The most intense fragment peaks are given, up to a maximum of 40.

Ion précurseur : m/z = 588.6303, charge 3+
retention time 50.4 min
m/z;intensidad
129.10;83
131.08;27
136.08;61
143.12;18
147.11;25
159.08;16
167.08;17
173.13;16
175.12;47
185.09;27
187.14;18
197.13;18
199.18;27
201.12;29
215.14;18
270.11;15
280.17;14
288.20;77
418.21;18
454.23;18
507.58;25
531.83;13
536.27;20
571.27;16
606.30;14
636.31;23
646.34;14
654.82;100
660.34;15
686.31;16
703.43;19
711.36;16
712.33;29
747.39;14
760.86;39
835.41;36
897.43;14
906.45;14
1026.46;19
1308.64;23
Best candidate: SAPSIPK(cam)ENFSC(cam)LTR - 85%
Elemental formula: C75H122N22O25S; Theoretical neutral mass: 1762.8672 Da; Precursor error: +1.0 ppm; Explained intensity: 28%; Bond coverage: 8 of 14; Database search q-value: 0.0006; Source protein: Malate dehydrogenase, cytoplasmic (MDH1, P40925); Protein's organism: Homo sapiens; Observed mass: 1762.869 Da
Ions assigned: a2+ = 131.08, b2+ = 159.08, y1+ = 175.12, y9++ = 606.30, y5+ = 636.31, y10++ = 654.82, y11++ = 711.36, y7+ = 897.43, y8+ = 1026.46, y10+ = 1308.64

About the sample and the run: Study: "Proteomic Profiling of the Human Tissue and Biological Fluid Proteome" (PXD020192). The sample was obtained from Homo sapiens. The sample: material: frontal cortex; clinical group: normal. The digesting enzyme was trypsin. Acquired on Q Exactive HF with HCD.